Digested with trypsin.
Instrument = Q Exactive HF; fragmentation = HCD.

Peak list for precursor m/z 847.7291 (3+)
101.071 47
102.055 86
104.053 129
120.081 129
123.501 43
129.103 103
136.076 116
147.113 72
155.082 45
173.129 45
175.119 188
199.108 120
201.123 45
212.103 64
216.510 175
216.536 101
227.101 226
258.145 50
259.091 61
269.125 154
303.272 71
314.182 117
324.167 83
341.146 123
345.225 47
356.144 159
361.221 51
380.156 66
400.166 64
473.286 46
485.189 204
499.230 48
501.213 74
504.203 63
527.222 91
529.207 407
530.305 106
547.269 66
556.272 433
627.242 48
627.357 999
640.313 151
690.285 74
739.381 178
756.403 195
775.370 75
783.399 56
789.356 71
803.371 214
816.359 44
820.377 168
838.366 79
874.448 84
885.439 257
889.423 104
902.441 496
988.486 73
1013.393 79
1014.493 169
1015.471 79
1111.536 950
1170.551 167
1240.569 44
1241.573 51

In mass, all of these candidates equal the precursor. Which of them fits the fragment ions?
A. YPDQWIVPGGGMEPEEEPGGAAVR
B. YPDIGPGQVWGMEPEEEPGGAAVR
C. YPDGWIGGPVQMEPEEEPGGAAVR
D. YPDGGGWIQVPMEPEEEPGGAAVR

YPDQWIVPGGGMEPEEEPGGAAVR, candidate A. b and y ions matched: 18 for A, 13 for B, 14 for C and 13 for D.

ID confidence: very high, 99%
Marked peaks:
* 175.119 = y1
* 345.225 = y3
* 473.286 = y5
* 530.305 = y6
* 627.357 = y7
* 314.182 = y7++
* 756.403 = y8
* 885.439 = y9
* 1014.493 = y10
* 1111.536 = y11
* 556.272 = y11++
* 1240.569 = y12
* 820.377 = y17++
* 504.203 = b4
* 690.285 = b5
* 803.371 = b6
* 902.441 = b7
* 1170.551 = b11
* 739.381 = y8-NH3
* 499.230 = y10-NH3++
* 547.269 = y11-H2O++
* 874.448 = a7
* 155.082 = internal PG
* 199.108 = internal EP-CO
* 212.103 = internal PGG
* 227.101 = internal EP
* 259.091 = internal EE
* 269.125 = internal PGGG
* 341.146 = internal PDQ
* 356.144 = internal EPE
* 400.166 = internal PGGGM
* 485.189 = internal EPEE
* 527.222 = internal PDQW
* 529.207 = internal PGGGME
* 640.313 = internal PDQWI
* 101.071 = Q immonium
* 102.055 = E immonium
* 104.053 = M immonium
* 136.076 = Y immonium
* 1241.573 = y12 13C